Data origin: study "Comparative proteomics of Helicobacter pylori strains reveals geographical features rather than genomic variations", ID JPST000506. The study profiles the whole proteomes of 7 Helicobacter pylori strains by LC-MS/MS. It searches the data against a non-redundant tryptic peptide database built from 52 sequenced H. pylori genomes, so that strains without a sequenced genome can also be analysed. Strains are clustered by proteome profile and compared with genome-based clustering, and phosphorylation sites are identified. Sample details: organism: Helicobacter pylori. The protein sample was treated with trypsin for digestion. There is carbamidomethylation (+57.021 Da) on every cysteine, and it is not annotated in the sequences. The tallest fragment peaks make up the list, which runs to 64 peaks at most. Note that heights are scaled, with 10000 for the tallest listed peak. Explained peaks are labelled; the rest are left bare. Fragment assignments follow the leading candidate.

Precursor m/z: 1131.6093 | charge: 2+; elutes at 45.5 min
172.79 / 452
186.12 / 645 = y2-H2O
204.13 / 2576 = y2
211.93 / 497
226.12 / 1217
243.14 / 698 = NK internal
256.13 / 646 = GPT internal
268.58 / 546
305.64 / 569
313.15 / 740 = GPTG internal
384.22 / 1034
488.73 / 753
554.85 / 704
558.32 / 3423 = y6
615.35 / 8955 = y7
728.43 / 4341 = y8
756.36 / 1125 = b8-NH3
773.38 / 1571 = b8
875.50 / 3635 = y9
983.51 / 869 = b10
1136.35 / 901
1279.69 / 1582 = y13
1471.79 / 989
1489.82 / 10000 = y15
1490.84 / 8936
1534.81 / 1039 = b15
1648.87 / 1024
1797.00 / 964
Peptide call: AGLSDSNKPIGSFLFLGPTGVGK (confidence 90%)
Molecular formula: C103H164N26O31 | Error: -0.7 ppm | Backbone bonds with an ion: 7 of 22 | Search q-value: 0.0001 | Protein match: Chaperone protein ClpB (clpB, P71404) | Residues: 589-611 | Taxon: Helicobacter pylori | Order not fixed by the main ion series: A1-K8, P9-I10, G11-L14, P18-V21, G22-K23